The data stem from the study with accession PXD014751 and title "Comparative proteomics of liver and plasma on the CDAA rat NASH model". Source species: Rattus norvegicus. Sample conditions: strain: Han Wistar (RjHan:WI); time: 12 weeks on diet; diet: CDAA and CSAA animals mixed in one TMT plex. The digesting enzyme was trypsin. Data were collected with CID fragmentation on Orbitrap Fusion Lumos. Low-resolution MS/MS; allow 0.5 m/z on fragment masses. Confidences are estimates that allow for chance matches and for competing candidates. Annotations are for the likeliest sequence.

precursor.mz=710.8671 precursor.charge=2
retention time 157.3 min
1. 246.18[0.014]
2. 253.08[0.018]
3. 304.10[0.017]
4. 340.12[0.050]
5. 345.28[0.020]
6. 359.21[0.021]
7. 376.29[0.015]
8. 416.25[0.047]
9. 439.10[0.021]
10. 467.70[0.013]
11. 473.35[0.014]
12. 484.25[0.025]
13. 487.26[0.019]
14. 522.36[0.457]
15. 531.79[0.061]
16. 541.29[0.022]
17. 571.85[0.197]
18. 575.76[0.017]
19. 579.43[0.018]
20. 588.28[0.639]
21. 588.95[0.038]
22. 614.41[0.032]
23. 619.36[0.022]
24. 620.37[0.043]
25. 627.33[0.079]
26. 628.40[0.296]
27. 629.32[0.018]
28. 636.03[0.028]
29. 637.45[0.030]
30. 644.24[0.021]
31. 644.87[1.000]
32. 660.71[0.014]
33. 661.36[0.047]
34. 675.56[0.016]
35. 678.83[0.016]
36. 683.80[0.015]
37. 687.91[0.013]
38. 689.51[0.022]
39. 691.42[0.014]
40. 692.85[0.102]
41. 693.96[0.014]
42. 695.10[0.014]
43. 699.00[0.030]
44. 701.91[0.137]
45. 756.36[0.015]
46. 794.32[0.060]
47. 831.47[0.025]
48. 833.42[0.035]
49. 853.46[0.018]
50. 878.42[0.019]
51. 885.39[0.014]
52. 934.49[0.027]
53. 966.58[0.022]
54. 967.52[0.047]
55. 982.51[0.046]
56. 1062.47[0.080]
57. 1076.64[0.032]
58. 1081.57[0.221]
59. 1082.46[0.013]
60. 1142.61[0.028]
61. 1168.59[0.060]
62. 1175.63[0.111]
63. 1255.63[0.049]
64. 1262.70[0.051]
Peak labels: 359.21 = y3 +LLN, 588.28 = y5 +TQ, 833.42 = b7, 934.49 = b8 +T, 1062.47 = b9 +Q, 1175.63 = b10 +L, 831.47 = y7-NH3, 340.12 = b2-H2O, 701.91 = p-H2O++
Peptide: (tmt)-AGGTGEMTQLLN (moderate, 70%); or something unlisted (very weak, 30%)
Neutral mass: 1419.720 Da